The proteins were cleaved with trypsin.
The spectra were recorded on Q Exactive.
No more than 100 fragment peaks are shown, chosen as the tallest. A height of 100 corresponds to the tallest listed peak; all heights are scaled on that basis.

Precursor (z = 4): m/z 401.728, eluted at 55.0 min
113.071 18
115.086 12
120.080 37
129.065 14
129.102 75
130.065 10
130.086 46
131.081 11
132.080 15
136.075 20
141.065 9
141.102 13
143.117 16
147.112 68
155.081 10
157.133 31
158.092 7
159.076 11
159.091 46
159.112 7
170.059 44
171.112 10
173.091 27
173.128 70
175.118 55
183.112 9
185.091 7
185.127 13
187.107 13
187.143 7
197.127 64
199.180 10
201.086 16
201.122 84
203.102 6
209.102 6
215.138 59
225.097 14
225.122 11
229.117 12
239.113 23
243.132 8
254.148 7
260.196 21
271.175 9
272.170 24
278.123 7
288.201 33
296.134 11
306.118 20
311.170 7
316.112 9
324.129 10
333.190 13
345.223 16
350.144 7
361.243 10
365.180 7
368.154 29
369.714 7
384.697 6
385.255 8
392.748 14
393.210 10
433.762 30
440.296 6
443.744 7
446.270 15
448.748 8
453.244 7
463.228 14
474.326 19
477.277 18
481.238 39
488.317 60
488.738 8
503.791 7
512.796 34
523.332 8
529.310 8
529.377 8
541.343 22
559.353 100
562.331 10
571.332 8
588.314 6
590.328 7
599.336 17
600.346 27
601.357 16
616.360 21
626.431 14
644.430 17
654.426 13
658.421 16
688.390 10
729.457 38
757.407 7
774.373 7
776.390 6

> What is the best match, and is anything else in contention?
HTELVASHAELLRK
ID confidence: 0.98
Other possibilities: none

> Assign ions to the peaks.
129.102 [y1-H2O], 130.086 [y1-NH3], 147.112 [y1], 239.113 [b2], 350.144 [b3-H2O], 368.154 [b3], 433.762 [y7++], 453.244 [a4], 463.228 [b4-H2O], 477.277 [y8++], 481.238 [b4], 503.791 [y9-H2O++], 512.796 [y9++], 529.377 [y4], 562.331 [y10++], 658.421 [y5], 729.457 [y6]

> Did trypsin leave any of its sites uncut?
The missed-cleavage count is 1, with no cut after R13.

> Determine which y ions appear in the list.
y1, y4, y5, y6, y7, y8, y9 and y10.

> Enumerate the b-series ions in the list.
b2, b3 and b4.

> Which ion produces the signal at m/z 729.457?
The ion observed at m/z 729.457 is y6. It represents the last 6 residues (AELLRK), charge 1+.